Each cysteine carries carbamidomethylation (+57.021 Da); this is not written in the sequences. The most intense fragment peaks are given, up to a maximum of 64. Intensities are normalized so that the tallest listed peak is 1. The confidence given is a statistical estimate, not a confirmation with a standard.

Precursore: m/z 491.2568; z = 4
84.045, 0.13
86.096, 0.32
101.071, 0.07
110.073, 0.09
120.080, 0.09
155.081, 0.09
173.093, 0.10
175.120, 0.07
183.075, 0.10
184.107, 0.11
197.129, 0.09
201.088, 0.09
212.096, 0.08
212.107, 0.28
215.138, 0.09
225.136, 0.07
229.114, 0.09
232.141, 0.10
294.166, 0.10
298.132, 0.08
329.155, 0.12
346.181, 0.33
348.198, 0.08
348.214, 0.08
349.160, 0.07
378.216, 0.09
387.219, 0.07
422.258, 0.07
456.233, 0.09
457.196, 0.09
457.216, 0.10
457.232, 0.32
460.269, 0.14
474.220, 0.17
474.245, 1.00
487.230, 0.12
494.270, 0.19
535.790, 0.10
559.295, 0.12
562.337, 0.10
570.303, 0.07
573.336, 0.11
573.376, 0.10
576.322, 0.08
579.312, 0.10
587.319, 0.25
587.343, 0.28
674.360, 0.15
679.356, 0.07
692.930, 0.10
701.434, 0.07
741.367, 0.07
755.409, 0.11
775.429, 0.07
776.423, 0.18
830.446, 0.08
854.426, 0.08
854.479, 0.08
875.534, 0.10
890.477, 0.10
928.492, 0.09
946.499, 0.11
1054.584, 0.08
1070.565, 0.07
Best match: EAPNPIHLTVDTSLQNGR (confidence 90%)
Mods: none
Monoisotopic mass: 1960.9967 Da
Mass error: +0.7 ppm
Intensity explained: 44%
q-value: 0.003
Organism: Homo sapiens
Neutral mass: 1960.998 Da
Order not fixed by the main ion series: E1-A2, P3-T12
Fragment assignments: 84.045 is imm E-H2O, 86.096 is imm L/I, 101.071 is imm Q, 110.073 is imm H, 173.093 is a2+, 175.120 is y1+, 183.075 is b2-H2O+, 201.088 is b2+, 229.114 is y4-NH3++, 232.141 is y2+, 294.166 is y5++, 329.155 is y3-NH3+, 346.181 is y3+, 456.233 is y4-H2O+, 457.216 is y4-NH3+, 474.245 is y4+, 562.337 is int. PIHLT, 570.303 is y5-NH3+, 587.319 is y5+, 674.360 is y6+, 741.367 is b7-H2O+, 1054.584 is b10-H2O+

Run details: This sample is of Homo sapiens origin. The sample: material: induced pluripotent stem cells; strain: 32R1-P32. Protein digestion was performed with trypsin. Instrument = TripleTOF 5600.